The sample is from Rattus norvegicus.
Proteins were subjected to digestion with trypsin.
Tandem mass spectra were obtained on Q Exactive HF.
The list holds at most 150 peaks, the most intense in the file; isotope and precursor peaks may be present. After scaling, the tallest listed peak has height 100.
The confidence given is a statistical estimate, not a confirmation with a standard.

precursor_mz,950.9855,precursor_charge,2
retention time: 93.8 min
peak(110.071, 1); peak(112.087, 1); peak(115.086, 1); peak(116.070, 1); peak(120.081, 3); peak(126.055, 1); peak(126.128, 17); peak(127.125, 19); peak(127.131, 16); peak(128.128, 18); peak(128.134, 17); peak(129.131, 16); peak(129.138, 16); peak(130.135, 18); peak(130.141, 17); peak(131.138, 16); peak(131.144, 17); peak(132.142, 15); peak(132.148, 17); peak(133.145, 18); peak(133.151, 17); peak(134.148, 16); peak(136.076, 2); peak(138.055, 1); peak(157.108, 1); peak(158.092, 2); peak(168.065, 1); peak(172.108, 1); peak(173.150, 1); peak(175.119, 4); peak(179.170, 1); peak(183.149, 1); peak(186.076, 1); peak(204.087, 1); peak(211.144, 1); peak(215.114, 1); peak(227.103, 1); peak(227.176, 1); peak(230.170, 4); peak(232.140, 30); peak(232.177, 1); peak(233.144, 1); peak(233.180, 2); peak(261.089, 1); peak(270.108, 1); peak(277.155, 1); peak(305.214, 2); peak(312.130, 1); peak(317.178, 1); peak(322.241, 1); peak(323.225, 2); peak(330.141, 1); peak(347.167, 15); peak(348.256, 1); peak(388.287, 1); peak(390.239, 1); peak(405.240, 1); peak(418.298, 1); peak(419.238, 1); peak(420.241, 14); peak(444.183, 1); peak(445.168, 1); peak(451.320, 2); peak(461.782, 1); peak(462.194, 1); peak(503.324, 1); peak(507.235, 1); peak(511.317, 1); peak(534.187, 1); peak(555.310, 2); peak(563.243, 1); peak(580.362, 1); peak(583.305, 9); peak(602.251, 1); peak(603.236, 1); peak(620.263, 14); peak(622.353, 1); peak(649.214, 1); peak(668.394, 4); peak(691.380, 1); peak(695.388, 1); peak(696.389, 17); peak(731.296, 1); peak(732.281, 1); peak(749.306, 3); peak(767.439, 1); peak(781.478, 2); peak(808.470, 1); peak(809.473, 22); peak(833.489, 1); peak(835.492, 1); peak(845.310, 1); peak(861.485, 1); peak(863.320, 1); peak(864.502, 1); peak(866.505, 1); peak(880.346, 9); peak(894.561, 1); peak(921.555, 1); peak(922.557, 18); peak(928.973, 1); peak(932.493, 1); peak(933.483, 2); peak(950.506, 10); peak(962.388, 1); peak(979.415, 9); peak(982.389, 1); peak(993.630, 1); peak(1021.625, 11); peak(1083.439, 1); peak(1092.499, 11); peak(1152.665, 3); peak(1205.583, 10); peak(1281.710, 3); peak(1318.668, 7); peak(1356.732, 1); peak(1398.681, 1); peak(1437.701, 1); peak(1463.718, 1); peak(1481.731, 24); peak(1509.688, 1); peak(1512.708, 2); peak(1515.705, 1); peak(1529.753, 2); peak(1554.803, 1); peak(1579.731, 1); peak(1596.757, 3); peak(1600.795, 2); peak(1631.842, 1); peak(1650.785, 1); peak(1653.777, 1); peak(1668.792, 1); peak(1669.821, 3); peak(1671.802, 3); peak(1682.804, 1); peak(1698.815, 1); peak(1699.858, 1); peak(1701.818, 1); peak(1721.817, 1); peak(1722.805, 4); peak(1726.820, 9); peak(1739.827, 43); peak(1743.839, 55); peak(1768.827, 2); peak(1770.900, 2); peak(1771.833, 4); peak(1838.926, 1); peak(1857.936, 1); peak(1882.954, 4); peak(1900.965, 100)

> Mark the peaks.
- 175.119: y1 +R
- 232.140: y2 +G
- 347.167: y3 +D
- 462.194: y4 +D
- 563.243: y5 +T
- 620.263: y6 +G
- 749.306: y7 +E
- 880.346: y8 +M
- 979.415: y9 +V
- 1092.499: y10 +L
- 1205.583: y11 +L
- 1318.668: y12 +L
- 1481.731: y13 +Y
- 420.241: b1 +(tmtpro)-D
- 583.305: b2 +Y
- 696.389: b3 +L
- 809.473: b4 +L
- 922.557: b5 +L
- 1021.625: b6 +V
- 1152.665: b7 +M
- 1281.710: b8 +E
- 1554.803: b11 +GTD
- 1669.821: b12 +D
- 157.108: y1-H2O
- 158.092: y1-NH3
- 215.114: y2-NH3
- 330.141: y3-NH3
- 444.183: y4-H2O
- 445.168: y4-NH3
- 602.251: y6-H2O
- 603.236: y6-NH3
- 731.296: y7-H2O
- 732.281: y7-NH3
- 863.320: y8-NH3
- 962.388: y9-NH3
- 1463.718: y13-H2O
- 555.310: a2
- 668.394: a3
- 781.478: a4
- 894.561: a5
- 993.630: a6
- 1900.965: parent
- 227.176: internal-LL
- 261.089: internal-ME
- 277.155: internal-YL
- 390.239: internal-YLL
- 503.324: internal-YLLL
- 112.087: immonium R-NH3
- 136.076: immonium Y
- 305.214: cleaved tag
- 126.128: tag reporter
- 127.125: tag reporter
- 127.131: tag reporter
- 128.128: tag reporter
- 128.134: tag reporter
- 129.131: tag reporter
- 129.138: tag reporter
- 130.135: tag reporter
- 130.141: tag reporter
- 131.138: tag reporter
- 131.144: tag reporter
- 132.142: tag reporter
- 132.148: tag reporter
- 133.145: tag reporter
- 133.151: tag reporter
- 134.148: tag reporter
- 233.144: y2 M+1

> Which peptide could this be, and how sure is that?
1. (tmtpro)-DYLLLVMEGTDDGR (confidence 99%)

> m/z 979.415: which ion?
That peak, m/z 979.415, is y9: the last 9 residues (VMEGTDDGR), charge 1+.

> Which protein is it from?
Adipocyte plasma membrane-associated protein (Apmap, Q7TP48), residues 185 to 198; number of other genes with the same peptide: 1.

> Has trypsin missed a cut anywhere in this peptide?
Missed cleavages: none.